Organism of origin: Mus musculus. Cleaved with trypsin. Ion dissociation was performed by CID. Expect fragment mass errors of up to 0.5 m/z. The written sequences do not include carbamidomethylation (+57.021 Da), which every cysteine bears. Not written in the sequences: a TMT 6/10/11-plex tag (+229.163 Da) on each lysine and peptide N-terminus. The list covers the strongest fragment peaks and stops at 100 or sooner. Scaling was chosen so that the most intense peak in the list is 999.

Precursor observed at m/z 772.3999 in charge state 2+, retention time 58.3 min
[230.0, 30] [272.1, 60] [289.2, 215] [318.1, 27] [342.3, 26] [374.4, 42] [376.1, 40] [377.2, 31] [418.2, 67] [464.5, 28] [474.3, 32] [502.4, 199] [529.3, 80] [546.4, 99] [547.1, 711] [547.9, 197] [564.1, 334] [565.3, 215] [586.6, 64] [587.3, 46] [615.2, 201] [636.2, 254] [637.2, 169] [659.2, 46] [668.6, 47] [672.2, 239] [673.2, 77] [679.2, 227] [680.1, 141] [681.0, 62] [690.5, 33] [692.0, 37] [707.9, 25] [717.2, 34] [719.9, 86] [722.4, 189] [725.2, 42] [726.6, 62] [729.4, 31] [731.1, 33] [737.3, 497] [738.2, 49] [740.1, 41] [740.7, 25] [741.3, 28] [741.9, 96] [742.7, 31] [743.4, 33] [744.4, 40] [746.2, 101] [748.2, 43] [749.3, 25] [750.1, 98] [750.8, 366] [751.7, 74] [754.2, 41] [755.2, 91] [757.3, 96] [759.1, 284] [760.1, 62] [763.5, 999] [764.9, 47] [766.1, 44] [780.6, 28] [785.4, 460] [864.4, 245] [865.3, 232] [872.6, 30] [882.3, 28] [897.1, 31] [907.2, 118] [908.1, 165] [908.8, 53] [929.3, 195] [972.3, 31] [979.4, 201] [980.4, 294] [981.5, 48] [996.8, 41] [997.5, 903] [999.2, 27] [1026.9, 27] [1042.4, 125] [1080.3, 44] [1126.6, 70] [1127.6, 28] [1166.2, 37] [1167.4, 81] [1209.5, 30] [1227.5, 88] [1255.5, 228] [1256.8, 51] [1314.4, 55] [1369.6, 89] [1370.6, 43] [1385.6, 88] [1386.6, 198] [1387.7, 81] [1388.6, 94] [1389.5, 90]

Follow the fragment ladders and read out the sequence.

From precursor m/z 772.3999 and charge 2+, the neutral mass comes to 1542.785 Da.

y series, C-terminal residue first, counted from water plus a proton (19.018):
y(n) 418.2: +399.2 = an unresolved gap
y(n) 547.1: +128.9 = E
y(n) 759.1: +212.0 = perhaps D + P, or L/I + V (order unknown)
y(n) 929.3: +170.2 = perhaps A + V, or G + L/I (order unknown)
y(n) 1042.4: +113.1 = L/I
y(n) 1227.5: +185.1 = perhaps A + N, or G + Q (order unknown)
From the end of the y ladder to the whole peptide (MH+): 316.3 = S with the terminal +229.16

b series, reading in from the N-terminus, initial value a proton (1.007):
b(n) 502.4: +501.4 = an unresolved gap
b(n) 615.2: +112.8 = L/I
b(n) 672.2: +57.0 = G
b(n) 785.4: +113.2 = L/I
b(n) 997.5: +212.1 = perhaps D + P, or L/I + V (order unknown)
b(n) 1126.6: +129.1 = E
b(n) 1255.5: +128.9 = E
b(n) 1369.6: +114.1 = N
Step from the last b ion to MH+ less water: 156.2 = R

From these steps alone: S[185.1]LGL[212.1]EENR. I and L are not distinguished.

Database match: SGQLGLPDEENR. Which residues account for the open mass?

185.1: GQ, 185.080 by calculation
212.1: PD, 212.080 by calculation
The whole peptide comes to 1542.784 Da, against 1542.785 measured.

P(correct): 0.99
Annotated peaks: 272.1 is y2-NH3, 289.2 is y2 or a1, 418.2 is y3, 474.3 is a3, 502.4 is b3, 547.1 is y4, 587.3 is a4, 615.2 is b4, 672.2 is b5, 673.2 is b5 iso1, 757.3 is a6, 759.1 is y6, 760.1 is y6 iso1, 763.5 is prec-H2O++, 785.4 is b6, 864.4 is b7-H2O, 929.3 is y8, 979.4 is b8-H2O, 980.4 is b8-NH3, 981.5 is b8-NH3 iso1, 997.5 is b8, 1042.4 is y9, 1126.6 is b9, 1127.6 is b9 iso1, 1209.5 is y11-H2O, 1227.5 is y11, 1255.5 is b10, 1369.6 is b11, 1370.6 is b11 iso1